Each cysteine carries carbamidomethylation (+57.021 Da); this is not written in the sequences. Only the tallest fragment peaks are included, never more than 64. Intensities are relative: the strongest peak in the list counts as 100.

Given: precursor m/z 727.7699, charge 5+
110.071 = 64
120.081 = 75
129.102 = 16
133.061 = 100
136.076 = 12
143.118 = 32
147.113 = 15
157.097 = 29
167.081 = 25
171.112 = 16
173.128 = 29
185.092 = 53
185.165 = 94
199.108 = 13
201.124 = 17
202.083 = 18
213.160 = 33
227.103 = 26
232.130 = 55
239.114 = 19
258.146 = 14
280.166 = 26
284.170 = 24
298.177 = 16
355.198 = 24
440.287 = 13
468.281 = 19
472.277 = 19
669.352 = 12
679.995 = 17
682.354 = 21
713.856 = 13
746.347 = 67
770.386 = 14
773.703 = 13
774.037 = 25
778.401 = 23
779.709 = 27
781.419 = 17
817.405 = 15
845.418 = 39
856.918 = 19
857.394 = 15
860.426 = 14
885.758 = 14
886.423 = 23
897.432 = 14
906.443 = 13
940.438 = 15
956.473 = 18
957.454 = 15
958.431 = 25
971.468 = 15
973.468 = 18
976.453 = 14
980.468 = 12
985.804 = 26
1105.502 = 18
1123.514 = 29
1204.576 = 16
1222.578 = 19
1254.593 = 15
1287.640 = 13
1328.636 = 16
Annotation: 147.11 = y1 +K, 284.17 = y2 +H, 746.35 = y6, 845.42 = y7 +V, 973.47 = y8 +Q, 1287.64 = y11 +SNI, 774.04 = y21 3+, 1254.59 = y23 2+ +TS, 885.76 = y24 3+ +F, 985.80 = y27 3+ +SNV, 213.16 = b2 +VL, 129.10 = y1-H2O, 682.35 = y6-CH4SO, 781.42 = y7-CH4SO, 185.17 = a2, 258.15 = int SLG, 280.17 = int LPS-H2O, 298.18 = int LPS, 355.20 = int PSLG, 468.28 = int PSLGI, 110.07 = imm. H, 120.08 = imm. F
Candidate: VLPSLGISNVFTSHADLSGISN(+0.98)HSNIQVSEM(+15.99)VHK (confidence 0.50) / VLPSLGISN(+0.98)VFTSHADLSGISNHSNIQVSEM(+15.99)VHK (confidence 0.10) / VLPSLGISNVFTSHADLSGISNHSN(+0.98)IQVSEM(+15.99)VHK (confidence 0.05)
Precursor neutral mass: 3633.813 Da

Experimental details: Sample: Homo sapiens. Recorded for this sample: material: urine; method: Orbitrap Exploris 480, FAIMS 3 compensation voltages, 180 min gradient. Digestion of the proteins employed trypsin. Fragmented using HCD.